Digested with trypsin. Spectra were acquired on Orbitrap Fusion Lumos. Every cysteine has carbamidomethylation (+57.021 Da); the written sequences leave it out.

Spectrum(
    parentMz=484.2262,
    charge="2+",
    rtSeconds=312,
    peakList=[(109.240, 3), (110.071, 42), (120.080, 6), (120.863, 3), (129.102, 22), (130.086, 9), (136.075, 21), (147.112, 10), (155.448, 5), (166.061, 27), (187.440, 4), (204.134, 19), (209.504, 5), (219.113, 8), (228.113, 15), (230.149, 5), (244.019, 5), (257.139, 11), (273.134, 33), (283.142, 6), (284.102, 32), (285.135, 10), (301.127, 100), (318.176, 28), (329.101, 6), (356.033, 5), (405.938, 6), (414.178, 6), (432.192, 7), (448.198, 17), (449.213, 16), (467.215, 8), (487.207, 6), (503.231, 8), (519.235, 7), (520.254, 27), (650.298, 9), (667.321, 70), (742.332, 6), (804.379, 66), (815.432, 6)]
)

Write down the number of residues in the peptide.
A total of 8 residues.

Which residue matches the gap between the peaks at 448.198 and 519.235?
The difference is 71.037, which corresponds to alanine (A), residue mass 71.037.

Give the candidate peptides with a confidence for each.
YHFAMNGK
Match confidence: 99%
Other possibilities: -

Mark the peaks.
110.071 Imm-H
120.080 Imm-F
129.102 y1-H2O
130.086 y1-NH3
136.075 Imm-Y
147.112 y1
204.134 y2
219.113 internal-FA
257.139 internal-HF-CO
273.134 a2
285.135 internal-HF
301.127 b2
318.176 y3
432.192 y4-NH3
448.198 b3
449.213 y4
487.207 internal-HFAM
503.231 y5-NH3
519.235 b4
520.254 y5
650.298 y6-NH3
667.321 y6
804.379 y7

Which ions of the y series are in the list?
y1, y2, y3, y4, y5, y6 and y7.

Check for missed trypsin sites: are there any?
Missed sites: 0.

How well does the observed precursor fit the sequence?
Against the calculated m/z of 484.2264, the error is -0.3 ppm.

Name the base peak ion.
The peak at m/z 301.127 belongs to b2, i.e. the first 2 residues (YH), charge 1+.